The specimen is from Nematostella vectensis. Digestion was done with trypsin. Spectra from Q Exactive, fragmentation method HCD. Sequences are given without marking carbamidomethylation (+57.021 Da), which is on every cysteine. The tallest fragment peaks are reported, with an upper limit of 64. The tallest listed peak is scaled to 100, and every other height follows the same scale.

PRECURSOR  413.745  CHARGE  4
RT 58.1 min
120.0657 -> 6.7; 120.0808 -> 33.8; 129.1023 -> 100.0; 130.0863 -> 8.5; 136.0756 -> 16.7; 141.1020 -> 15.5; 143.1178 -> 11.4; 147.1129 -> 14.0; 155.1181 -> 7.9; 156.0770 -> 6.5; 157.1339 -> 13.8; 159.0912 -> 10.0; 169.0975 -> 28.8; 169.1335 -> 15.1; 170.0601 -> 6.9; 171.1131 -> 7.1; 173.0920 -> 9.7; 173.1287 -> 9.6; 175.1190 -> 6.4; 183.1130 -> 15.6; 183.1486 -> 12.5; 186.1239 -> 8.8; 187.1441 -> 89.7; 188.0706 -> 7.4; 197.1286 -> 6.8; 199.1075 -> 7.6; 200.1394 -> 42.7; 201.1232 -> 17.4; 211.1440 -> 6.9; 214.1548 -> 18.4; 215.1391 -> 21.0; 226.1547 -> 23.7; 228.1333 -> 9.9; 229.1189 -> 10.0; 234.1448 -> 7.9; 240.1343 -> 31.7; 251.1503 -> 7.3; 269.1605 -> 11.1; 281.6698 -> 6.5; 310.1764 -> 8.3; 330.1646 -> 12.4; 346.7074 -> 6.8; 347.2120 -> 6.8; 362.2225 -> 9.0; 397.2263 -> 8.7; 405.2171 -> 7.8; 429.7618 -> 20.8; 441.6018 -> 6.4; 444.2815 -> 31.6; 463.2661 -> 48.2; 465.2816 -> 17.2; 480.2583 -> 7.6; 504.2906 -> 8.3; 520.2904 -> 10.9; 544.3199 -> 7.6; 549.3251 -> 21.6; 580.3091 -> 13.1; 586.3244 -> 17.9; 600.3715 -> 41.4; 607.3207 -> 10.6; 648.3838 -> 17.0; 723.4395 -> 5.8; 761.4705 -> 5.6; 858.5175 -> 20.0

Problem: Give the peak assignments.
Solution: 269.1605 (y2) | 463.2661 (y4) | 648.3838 (y6) | 761.4705 (y7) | 858.5175 (y8) | 429.7618 (y8++) | 465.2816 (y9++) | 549.3251 (y11++) | 441.6018 (y13+++) | 215.1391 (b2) | 330.1646 (b3) | 251.1503 (y2-H2O) | 197.1286 (b2-H2O) | 187.1441 (a2) | 240.1343 (PAA internal)

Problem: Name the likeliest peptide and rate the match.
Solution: TIDPKPAAPIGKPPHL (prob. 0.99)